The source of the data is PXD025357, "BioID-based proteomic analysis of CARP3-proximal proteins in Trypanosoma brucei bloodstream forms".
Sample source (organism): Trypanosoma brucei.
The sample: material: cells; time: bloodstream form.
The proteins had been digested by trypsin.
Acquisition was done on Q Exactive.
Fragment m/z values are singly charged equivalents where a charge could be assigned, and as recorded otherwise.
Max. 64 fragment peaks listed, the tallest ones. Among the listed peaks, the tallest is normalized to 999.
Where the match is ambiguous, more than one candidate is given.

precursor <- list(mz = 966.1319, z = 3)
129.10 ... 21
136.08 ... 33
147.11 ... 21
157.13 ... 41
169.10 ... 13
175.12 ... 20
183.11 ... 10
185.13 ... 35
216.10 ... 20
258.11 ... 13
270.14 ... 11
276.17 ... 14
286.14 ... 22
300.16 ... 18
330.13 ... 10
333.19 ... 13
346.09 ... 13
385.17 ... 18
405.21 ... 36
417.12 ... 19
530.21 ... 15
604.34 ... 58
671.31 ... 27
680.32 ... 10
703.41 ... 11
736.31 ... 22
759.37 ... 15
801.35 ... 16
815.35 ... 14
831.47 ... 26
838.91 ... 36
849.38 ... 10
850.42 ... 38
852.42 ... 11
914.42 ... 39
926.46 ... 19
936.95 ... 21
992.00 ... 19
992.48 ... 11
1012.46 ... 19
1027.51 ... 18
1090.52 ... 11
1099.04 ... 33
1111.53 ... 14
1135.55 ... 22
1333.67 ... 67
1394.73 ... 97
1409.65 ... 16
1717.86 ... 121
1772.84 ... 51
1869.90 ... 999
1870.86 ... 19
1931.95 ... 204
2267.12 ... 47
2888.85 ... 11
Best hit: LADDDVADVLPPEHGQLVYLSEDETR
Assignment confidence: very strong, 99%
Molecular formula: C125H194N32O47
Error: -1.2 ppm
Intensity explained: 59%
Backbone bonds with an ion: 14 of 25
From protein: RESC1/2 CYTH-like domain-containing protein (Tb07.22O10.680, Q57XL7)
Neutral mass: 2895.374 Da
Order not fixed by the main ion series: L1-A2, V6-A7, P12-L17, Y19-L20, S21-D23
Assignments:
mz,ion
1869.90,y16
1772.84,y15
157.13,a2
914.42,b9
405.21,y3
185.13,b2
136.08,immonium Y
1099.04,y19++
286.14,internal-DVA
736.31,y6
175.12,y1
1012.46,y8
417.12,internal-ADDD
992.00,y17++
926.46,y16-H2O++
300.16,b3
530.21,b5
276.17,y2
815.35,b8
1111.53,y9
346.09,internal-DDD
1090.52,y19-NH3++
330.13,internal-DDV